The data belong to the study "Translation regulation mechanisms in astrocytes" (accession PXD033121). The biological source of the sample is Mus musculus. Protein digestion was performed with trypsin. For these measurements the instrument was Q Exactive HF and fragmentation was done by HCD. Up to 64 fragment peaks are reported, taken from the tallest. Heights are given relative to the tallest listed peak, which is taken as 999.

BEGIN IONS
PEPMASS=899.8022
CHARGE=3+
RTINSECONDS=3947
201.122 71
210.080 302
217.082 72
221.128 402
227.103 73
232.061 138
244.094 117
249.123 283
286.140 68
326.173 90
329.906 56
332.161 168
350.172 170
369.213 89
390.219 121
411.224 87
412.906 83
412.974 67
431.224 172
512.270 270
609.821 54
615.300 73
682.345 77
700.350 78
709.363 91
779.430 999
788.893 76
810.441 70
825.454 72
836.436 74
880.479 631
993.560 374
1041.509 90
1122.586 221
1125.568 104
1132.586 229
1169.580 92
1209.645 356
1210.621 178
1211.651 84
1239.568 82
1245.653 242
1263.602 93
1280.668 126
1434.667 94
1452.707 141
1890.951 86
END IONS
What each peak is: y3 411.224, y4 512.270, y7 779.430, y7^2 390.219, y8 880.479, y9 993.560, y10 1122.586, y11 1209.645, y12 1280.668, y13 1452.707, y17 1890.951, b2 249.123, b3 350.172, b10 1132.586, b11 1245.653, b12^2 709.363, b3-H2O 332.161, b4-H2O 431.224, b12-H2O^2 700.350, a2 221.128, int(TV) 201.122, int(SE) 217.082, int(PE) 227.103, int(D(+57.02)A) 244.094, int(ID(+57.02)) 286.140, int(PEV) 326.173, int(TPAV) 369.213
Candidates, best first: {"TFTVTEKPEVID(+57.02)ASELTPAVTTYK": 0.90}
Chemical formula: C121H193N27O42 | Monoisotopic mass: 2696.3796 Da | Mass error: +1.9 ppm | Cleavages seen: 13 of 23 | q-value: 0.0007 | From protein: Immunoglobulin G-binding protein G (spg, P06654) | Residues: 277-300 | Stretches of unproven order: T1-F2, V4-K7, P8-V10, P18-V20, T22-K24